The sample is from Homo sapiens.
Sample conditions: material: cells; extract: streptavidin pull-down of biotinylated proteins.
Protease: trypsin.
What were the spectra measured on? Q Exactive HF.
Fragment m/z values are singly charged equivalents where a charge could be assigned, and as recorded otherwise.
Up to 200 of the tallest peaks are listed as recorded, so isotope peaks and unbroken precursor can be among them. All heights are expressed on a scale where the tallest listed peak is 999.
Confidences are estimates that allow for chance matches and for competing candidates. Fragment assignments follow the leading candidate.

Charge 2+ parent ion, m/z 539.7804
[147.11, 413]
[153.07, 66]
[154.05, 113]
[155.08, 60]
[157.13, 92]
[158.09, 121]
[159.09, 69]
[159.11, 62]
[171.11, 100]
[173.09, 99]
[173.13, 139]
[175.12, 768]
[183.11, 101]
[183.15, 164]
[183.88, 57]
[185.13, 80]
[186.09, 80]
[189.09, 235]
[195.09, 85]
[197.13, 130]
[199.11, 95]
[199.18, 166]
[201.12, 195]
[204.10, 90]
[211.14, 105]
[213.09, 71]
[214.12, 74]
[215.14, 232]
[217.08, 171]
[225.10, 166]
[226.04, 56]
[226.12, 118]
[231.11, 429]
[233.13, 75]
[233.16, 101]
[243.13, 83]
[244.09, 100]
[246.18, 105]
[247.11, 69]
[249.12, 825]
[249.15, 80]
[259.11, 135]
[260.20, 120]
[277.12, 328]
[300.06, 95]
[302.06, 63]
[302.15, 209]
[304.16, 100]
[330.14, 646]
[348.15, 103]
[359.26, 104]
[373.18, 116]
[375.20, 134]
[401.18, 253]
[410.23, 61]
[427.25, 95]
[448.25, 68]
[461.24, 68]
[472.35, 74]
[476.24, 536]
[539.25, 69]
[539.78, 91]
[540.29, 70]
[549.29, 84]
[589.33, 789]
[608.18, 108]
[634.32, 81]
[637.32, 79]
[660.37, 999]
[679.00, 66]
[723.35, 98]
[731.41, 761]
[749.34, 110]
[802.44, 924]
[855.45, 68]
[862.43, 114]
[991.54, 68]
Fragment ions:
mz,ion
660.37,y6+
802.44,y8+
249.12,a2+
589.33,y5+
175.12,y1+
731.41,y7+
330.14,b3-H2O+
476.24,y4+
277.12,b2+
401.18,b4-H2O+
215.14,int LT
259.11,b2-H2O+
375.20,y3+
197.13,int LT-H2O
158.09,y1-NH3+
348.15,b3+
304.16,y2+
173.09,int TA
157.13,int AL-CO
539.78,precursor++
185.13,int AL
214.12,int AAA
155.08,int TA-H2O
Proposed peptide: EFAAALTAER (near certain)
Calculated monoisotopic mass: 1077.5455 Da
Precursor mass error: +0.7 ppm
Share of listed intensity explained: 58%
Backbone bonds with an ion: 8 of 9
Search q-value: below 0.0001
Protein match: Histone-lysine N-methyltransferase EZH2 (EZH2, Q15910)
Location: 333-342
Species: Homo sapiens
Residues whose order the peaks leave open: E1-F2